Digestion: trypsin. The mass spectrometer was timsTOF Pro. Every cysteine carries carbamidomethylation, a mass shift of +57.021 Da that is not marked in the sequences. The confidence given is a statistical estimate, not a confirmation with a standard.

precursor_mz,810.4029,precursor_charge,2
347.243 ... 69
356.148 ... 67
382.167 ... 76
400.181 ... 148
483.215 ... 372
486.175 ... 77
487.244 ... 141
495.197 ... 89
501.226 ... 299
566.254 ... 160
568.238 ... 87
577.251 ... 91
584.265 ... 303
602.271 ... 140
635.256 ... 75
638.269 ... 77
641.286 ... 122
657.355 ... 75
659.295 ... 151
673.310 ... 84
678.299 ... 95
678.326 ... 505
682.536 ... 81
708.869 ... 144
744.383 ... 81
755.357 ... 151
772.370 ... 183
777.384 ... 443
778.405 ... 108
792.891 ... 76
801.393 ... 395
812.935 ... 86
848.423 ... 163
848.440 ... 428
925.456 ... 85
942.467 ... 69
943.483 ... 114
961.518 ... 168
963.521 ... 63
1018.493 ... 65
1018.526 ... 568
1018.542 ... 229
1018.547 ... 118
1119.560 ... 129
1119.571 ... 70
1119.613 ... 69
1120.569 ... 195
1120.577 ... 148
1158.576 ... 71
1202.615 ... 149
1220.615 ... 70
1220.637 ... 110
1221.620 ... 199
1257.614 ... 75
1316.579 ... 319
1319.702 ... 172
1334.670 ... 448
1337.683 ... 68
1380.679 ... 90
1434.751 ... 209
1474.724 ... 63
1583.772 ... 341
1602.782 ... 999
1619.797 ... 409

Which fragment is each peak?
678.33 [y6], 777.38 [y7 +V], 848.44 [y8 +A], 961.52 [y9 +L], 1018.54 [y10 +G], 1119.57 [y11 +T], 1220.64 [y12 +T], 1334.67 [y13 +N], 400.18 [b4], 501.23 [b5 +T], 602.27 [b6 +T], 659.30 [b7 +G], 772.37 [b8 +L], 942.47 [b10 +AV], 1158.58 [b12 +TD], 1202.62 [y12-18], 708.87 [y14-17(2+)], 382.17 [b4-18], 483.22 [b5-18], 584.27 [b6-18], 641.29 [b7-18], 755.36 [b8-17], 925.46 [b10-17], 744.38 [a8], 801.39 [precursor-18(2+)], 1619.80 [precursor]

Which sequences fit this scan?
ADVNTTGLAVTDDTVK
Probability correct: 0.99

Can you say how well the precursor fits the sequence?
The m/z should be 810.4098 in theory, so the error is -8.5 ppm.

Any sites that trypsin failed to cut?
No missed sites.